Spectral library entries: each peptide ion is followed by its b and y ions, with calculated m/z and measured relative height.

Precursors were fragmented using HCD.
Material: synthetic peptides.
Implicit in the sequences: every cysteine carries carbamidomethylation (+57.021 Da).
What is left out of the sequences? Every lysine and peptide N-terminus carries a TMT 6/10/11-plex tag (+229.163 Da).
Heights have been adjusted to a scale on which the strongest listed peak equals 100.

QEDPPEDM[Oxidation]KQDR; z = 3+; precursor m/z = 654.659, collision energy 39
175.119:15 (y1)
358.229:6 (b1)
388.235:2 (y4(2+))
461.753:7 (y5(2+))
487.271:11 (b2)
519.266:2 (y6(2+))
602.298:100 (b3)
632.314:3 (y8(2+))
680.840:34 (y9(2+))
699.351:2 (b4)
894.430:2 (b11(2+))
925.446:1 (b6)
1040.473:2 (b7)

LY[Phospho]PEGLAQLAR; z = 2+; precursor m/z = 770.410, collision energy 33
175.119:100 (y1)
246.156:26 (y2)
343.254:97 (b1)
359.240:23 (y3)
487.299:22 (y4)
586.284:91 (b2)
599.287:4 (y10(2+))
671.420:9 (y6)
683.337:4 (b3)
728.441:54 (y7)
812.379:34 (b4)
857.484:3 (y8)
869.401:23 (b5)
954.537:71 (y9)
982.485:23 (b6)
1053.522:27 (b7)
1181.581:23 (b8)
1197.566:27 (y10)
1294.665:11 (b9)
1365.702:20 (b10)

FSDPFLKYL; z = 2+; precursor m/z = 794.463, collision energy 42
377.239:20 (b1)
464.271:13 (b2)
579.298:100 (b3)
647.384:7 (b7(2+))
652.423:18 (y3)
676.350:4 (b4)
728.916:2 (b8(2+))
765.507:11 (y4)
823.419:14 (b5)
912.576:3 (y5)
936.503:7 (b6)
1009.628:26 (y6)
1211.687:2 (y8)

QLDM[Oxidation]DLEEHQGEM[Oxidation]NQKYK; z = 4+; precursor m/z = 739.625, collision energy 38
358.229:12 (b1)
376.276:11 (y1)
448.802:6 (y3(2+))
471.313:10 (b2)
512.831:6 (y4(2+))
533.957:2 (y9(3+))
539.339:14 (y2)
569.853:15 (y5(2+))
579.643:10 (y10(3+))
586.340:32 (b3)
622.658:5 (y11(3+))
643.371:6 (y6(2+))
678.819:13 (b9(2+))
703.366:38 (y13(3+))
707.892:100 (y7(2+))
733.375:5 (b4)
736.403:43 (y8(2+))
742.848:9 (b10(2+))
771.359:2 (b11(2+))
800.432:22 (y9(2+))
848.402:37 (b5)
868.961:11 (y10(2+))
933.483:8 (y11(2+))
961.486:8 (b6)
998.004:3 (y12(2+))
1090.529:10 (b7)
1219.571:12 (b8)

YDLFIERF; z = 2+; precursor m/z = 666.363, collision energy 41
166.086:11 (y1)
322.187:22 (y2)
393.234:11 (b1)
451.230:5 (y3)
508.260:97 (b2)
564.314:7 (y4)
583.824:5 (b7(2+))
621.345:86 (b3)
711.382:11 (y5)
768.413:100 (b4)
824.466:58 (y6)
881.497:24 (b5)
939.493:12 (y7)
1010.540:17 (b6)

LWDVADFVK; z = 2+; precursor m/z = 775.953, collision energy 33
343.254:100 (b1)
376.276:77 (y1)
475.344:20 (y2)
529.334:25 (b2)
622.413:76 (y3)
644.361:89 (b3)
737.440:15 (y4)
743.429:20 (b4)
808.477:21 (y5)
814.466:10 (b5)
907.545:30 (y6)
929.493:32 (b6)
1022.572:10 (y7)
1076.561:7 (b7)
1175.630:8 (b8)
1208.651:15 (y8)

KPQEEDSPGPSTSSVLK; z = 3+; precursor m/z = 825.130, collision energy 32
294.218:8 (b1(2+))
376.276:27 (y1)
406.773:2 (b3(2+))
471.295:10 (b4(2+))
489.360:35 (y2)
524.316:10 (y8(2+))
535.816:10 (b5(2+))
552.827:2 (y9(2+))
587.428:38 (b1)
588.428:20 (y3)
593.329:100 (b6(2+))
601.353:48 (y10(2+))
636.845:45 (b7(2+))
644.869:5 (y11(2+))
675.460:22 (y4)
685.372:10 (b8(2+))
713.883:32 (b9(2+))
762.492:27 (y5)
805.925:10 (b11(2+))
856.449:5 (b12(2+))
863.540:15 (y6)
899.965:5 (b13(2+))
941.582:2 (b4)
943.481:5 (b14(2+))
943.981:8 (y16(2+))
950.572:10 (y7)
993.015:2 (b15(2+))
1047.625:15 (y8)
1049.557:2 (b16(2+))
1070.625:2 (b5)
1104.646:18 (y9)
1185.652:20 (b6)
1201.699:18 (y10)
1272.684:22 (b7)
1288.731:12 (y11)
1426.758:5 (b9)

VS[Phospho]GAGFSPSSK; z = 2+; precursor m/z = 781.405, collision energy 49
329.239:100 (b1)
376.276:77 (y1)
463.308:55 (y2)
550.340:23 (y3)
647.393:74 (y4)
734.425:22 (y5)

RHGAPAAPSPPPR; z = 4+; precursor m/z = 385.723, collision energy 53
175.119:100 (y1)
185.116:3 (y3(2+))
193.639:4 (b1(2+))
233.642:4 (y4(2+))
262.169:15 (b2(2+))
272.172:36 (y2)
290.679:48 (b3(2+))
326.198:46 (b4(2+))
369.224:62 (y3)
374.724:78 (b5(2+))
386.271:25 (b1)
410.243:24 (b6(2+))
466.277:34 (y4)
523.330:2 (b2)
553.309:4 (y5)
580.352:12 (b3)
651.389:20 (b4)
748.442:3 (b5)

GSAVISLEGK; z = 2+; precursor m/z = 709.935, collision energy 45
287.192:23 (b1)
374.224:40 (b2)
376.276:15 (y1)
433.297:34 (y2)
445.261:100 (b3)
544.329:87 (b4)
562.340:11 (y3)
657.413:30 (b5)
675.424:7 (y4)
744.445:25 (b6)
762.456:13 (y5)
857.529:5 (b7)
875.540:8 (y6)
986.572:4 (b8)

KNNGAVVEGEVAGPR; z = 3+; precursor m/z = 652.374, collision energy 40
175.119:43 (y1)
272.172:9 (y2)
294.218:7 (b1(2+))
329.193:14 (y3)
351.239:6 (b2(2+))
400.230:13 (y4)
408.261:28 (b3(2+))
436.771:63 (b4(2+))
472.290:100 (b5(2+))
499.299:35 (y5)
521.824:74 (b6(2+))
571.358:38 (b7(2+))
587.428:5 (b1)
628.341:6 (y6)
635.880:27 (b8(2+))
664.390:27 (b9(2+))
684.847:11 (y14(2+))
685.363:58 (y7)
728.912:47 (b10(2+))
778.446:11 (b11(2+))
813.964:6 (b12(2+))
814.405:47 (y8)
842.475:3 (b13(2+))
872.535:6 (b4)
891.002:13 (b14(2+))
913.474:53 (y9)
943.573:16 (b5)
1012.542:26 (y10)
1042.641:8 (b6)
1083.579:12 (y11)
1140.601:18 (y12)
1254.644:8 (y13)
1368.687:17 (y14)
1456.816:3 (b10)

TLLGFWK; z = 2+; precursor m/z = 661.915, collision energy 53
331.218:100 (b1)
376.276:25 (y1)
444.302:44 (b2)
557.386:13 (b3)
562.355:10 (y2)
614.407:15 (b4)
709.423:2 (y3)
766.445:2 (y4)

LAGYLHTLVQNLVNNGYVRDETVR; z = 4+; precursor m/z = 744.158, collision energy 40
175.119:53 (y1)
274.187:3 (y2)
343.254:20 (b1)
375.235:11 (y3)
414.291:8 (b2)
442.763:31 (b6(2+))
471.313:26 (b3)
493.287:34 (b7(2+))
504.278:23 (y4)
549.829:7 (b8(2+))
599.363:5 (b9(2+))
619.305:8 (y5)
634.376:89 (b4)
661.826:9 (y11(2+))
663.393:3 (b10(2+))
711.360:12 (y12(2+))
747.460:100 (b5)
767.902:11 (y13(2+))
824.924:16 (y14(2+))
884.519:4 (b6)
888.953:28 (y15(2+))
938.487:26 (y16(2+))
995.029:20 (y17(2+))
1045.553:14 (y18(2+))